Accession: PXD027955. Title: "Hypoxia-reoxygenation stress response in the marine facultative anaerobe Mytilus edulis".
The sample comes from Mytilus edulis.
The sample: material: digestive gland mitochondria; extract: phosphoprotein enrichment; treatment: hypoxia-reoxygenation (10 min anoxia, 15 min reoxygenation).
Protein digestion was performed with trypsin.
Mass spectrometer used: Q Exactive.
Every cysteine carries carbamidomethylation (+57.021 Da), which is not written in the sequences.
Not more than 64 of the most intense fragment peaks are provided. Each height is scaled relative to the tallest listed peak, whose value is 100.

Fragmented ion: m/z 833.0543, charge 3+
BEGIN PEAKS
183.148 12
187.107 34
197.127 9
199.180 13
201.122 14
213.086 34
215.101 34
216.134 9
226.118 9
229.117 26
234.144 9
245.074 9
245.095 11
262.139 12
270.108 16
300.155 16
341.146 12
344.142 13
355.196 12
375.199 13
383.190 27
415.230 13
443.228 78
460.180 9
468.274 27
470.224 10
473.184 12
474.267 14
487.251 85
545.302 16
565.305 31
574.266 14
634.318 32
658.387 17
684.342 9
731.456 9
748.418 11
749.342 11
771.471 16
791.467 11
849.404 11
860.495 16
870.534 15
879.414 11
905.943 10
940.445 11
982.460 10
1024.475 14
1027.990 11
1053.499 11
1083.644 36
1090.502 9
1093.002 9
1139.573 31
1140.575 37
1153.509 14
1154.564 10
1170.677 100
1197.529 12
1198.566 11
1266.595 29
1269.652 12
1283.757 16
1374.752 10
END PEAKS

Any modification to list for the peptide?
No, none to report.

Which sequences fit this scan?
VDVEDEIDTSKLEFQDFPQDK (90%)

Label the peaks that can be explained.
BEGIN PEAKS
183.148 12 ?
187.107 34 a2
197.127 9 ?
199.180 13 ?
201.122 14 ?
213.086 34 ?
215.101 34 b2
216.134 9 ?
226.118 9 ?
229.117 26 ?
234.144 9 ?
245.074 9 ?
245.095 11 ?
262.139 12 y2
270.108 16 ?
300.155 16 ?
341.146 12 internal PQD
344.142 13 internal DVE
355.196 12 ?
375.199 13 ?
383.190 27 ?
415.230 13 ?
443.228 78 ?
460.180 9 ?
468.274 27 ?
470.224 10 y4-NH3
473.184 12 internal VEDE
474.267 14 ?
487.251 85 y4
545.302 16 ?
565.305 31 ?
574.266 14 ?
634.318 32 y5
658.387 17 ?
684.342 9 ?
731.456 9 ?
748.418 11 ?
749.342 11 y6
771.471 16 ?
791.467 11 ?
849.404 11 y14^2
860.495 16 ?
870.534 15 ?
879.414 11 ?
905.943 10 y15^2
940.445 11 ?
982.460 10 ?
1024.475 14 y8
1027.990 11 y17^2
1053.499 11 ?
1083.644 36 ?
1090.502 9 ?
1093.002 9 ?
1139.573 31 ?
1140.575 37 ?
1153.509 14 y9
1154.564 10 ?
1170.677 100 ?
1197.529 12 ?
1198.566 11 ?
1266.595 29 y10
1269.652 12 ?
1283.757 16 ?
1374.752 10 ?
END PEAKS

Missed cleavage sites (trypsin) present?
1; cleavage was missed after K11.

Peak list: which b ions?
b2.

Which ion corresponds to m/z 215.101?
Peak m/z 215.101 -> b2: the first 2 residues (VD), charge 1+.